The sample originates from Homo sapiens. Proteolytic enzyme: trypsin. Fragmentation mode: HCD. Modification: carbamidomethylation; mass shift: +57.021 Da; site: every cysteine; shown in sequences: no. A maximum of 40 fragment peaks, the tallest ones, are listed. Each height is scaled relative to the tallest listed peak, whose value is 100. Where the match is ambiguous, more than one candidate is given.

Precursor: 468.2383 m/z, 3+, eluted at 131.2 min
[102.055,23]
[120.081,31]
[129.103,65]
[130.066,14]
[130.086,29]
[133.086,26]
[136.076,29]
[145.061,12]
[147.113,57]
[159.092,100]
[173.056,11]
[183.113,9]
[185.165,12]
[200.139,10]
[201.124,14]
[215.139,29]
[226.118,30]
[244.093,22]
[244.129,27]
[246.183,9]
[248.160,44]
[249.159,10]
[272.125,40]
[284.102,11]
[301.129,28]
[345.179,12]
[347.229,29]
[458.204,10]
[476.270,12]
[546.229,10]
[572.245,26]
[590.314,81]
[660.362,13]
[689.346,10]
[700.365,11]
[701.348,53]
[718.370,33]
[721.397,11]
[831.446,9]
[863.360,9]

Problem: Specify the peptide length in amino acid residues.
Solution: Number of residues: 12.

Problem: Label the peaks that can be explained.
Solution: 147.11 = y1, 248.16 = y2, 347.23 = y3, 476.27 = y4, 590.31 = y5, 718.37 = y6, 831.45 = y7, 173.06 = b2, 272.13 = b3, 458.20 = b4, 572.25 = b5, 129.10 = y1-H2O, 130.09 = y1-NH3, 700.37 = y6-H2O, 701.35 = y6-NH3, 145.06 = a2, 244.13 = a3, 183.11 = int(VT-H2O), 201.12 = int(VT), 244.09 = int(NE), 301.13 = int(WN), 102.06 = E immonium, 159.09 = W immonium

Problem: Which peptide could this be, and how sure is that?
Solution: DGVWNLQNEVTK
Match confidence: 0.99

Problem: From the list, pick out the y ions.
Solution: y1, y2, y3, y4, y5, y6 and y7.

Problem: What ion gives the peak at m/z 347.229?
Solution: The ion y3 accounts for m/z 347.229: the last 3 residues (VTK), charge 1+.

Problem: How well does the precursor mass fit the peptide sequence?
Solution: Taking 468.2369 as the calculated m/z, the error equals +3.0 ppm.

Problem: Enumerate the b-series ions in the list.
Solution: b2, b3, b4 and b5.